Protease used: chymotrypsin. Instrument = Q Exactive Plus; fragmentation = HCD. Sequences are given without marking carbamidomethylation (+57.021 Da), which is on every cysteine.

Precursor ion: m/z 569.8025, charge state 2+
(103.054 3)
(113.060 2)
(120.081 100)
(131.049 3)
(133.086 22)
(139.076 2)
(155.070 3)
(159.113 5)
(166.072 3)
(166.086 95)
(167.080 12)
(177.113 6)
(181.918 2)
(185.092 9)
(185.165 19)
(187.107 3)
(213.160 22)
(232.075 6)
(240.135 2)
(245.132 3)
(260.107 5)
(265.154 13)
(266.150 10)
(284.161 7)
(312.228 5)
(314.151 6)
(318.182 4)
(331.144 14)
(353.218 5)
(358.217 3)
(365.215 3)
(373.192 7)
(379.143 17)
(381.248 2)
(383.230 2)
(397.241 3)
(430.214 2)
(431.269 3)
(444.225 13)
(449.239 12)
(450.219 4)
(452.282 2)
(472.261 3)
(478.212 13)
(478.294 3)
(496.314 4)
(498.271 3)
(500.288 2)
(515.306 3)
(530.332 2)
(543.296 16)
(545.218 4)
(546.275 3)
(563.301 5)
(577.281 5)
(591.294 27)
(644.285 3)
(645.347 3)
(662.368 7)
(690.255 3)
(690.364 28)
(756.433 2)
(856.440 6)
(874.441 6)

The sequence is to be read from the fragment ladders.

Precursor m/z 569.8025 at 2+ works out to 1137.590 Da neutral mass.

From the C-terminus, the y series, with water plus one proton (19.018) as its origin:
y1 166.086: +147.068 = F
y2 265.154: +99.068 = V
y4 449.239: +184.085 = a gap, perhaps P + S
Step from the last y ion to MH+: 689.36 = a gap of unknown composition

We read the b series from the N-terminus, starting from a proton (1.007):
b2 213.160: +212.153 = a gap, perhaps L/I + V
b3 312.228: +99.068 = V
b4 472.261: +160.033 = C(+57.02)
b5 543.296: +71.035 = A
b6 690.364: +147.068 = F
b8 874.441: +184.077 = a gap, perhaps P + S
Going from the last b ion to the whole peptide (MH+ minus water): 246.15 = a gap, perhaps F + V

Sequence with mass gaps: [gap 212.153]VCAF[gap 184.077]VF.

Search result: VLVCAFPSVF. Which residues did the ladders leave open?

212.153: VL, 212.152 by calculation
184.077: PS, 184.085 by calculation
Total: 1137.589 Da calculated, 1137.590 Da from the precursor.

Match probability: 0.99
Fragment ions: 120.081: F immonium, 159.113: internal SV-CO, 166.086: y1, 167.080: internal PS-H2O, 185.092: internal PS, 185.165: a2, 187.107: internal SV, 213.160: b2, 232.075: internal CA, 260.107: internal VC, 265.154: y2, 266.150: internal PSV-H2O, 284.161: internal PSV, 312.228: b3, 331.144: internal VCA, 373.192: internal LVC, 379.143: internal CAF, 444.225: internal LVCA, 449.239: y4, 472.261: b4, 478.212: internal VCAF, 543.296: b5, 662.368: a6, 690.364: b6, 856.440: b8-H2O, 874.441: b8